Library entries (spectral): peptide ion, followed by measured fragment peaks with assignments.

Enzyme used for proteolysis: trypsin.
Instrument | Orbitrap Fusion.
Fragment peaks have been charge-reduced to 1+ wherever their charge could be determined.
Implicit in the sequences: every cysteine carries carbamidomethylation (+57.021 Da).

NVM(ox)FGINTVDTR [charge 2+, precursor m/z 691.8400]
101.071(11)
110.071(7)
120.081(100) Imm-F
129.102(25)
133.061(11)
136.076(21)
141.103(6)
145.061(11)
147.113(14)
159.092(11)
160.043(7)
162.091(8)
166.087(6)
175.119(40) y(1)
176.021(6)
178.053(23)
186.124(49) a(2)
207.113(42)
210.026(32)
214.118(22) b(2)
235.108(28)
244.166(10)
262.056(6)
267.116(9)
274.121(10)
276.167(70) y(2)
297.156(7) b(3)-CH4SO
361.154(34) b(3)
673.380(37)
705.357(22) y(6)
781.412(10)
818.443(6) y(7)
868.449(8)
875.459(52) y(8)
925.470(18)
1022.529(43) y(9)
1069.516(33)
1105.561(16) y(10)-CH4SO
1156.542(12)
1169.569(11) y(10)
Chance of being right: 99%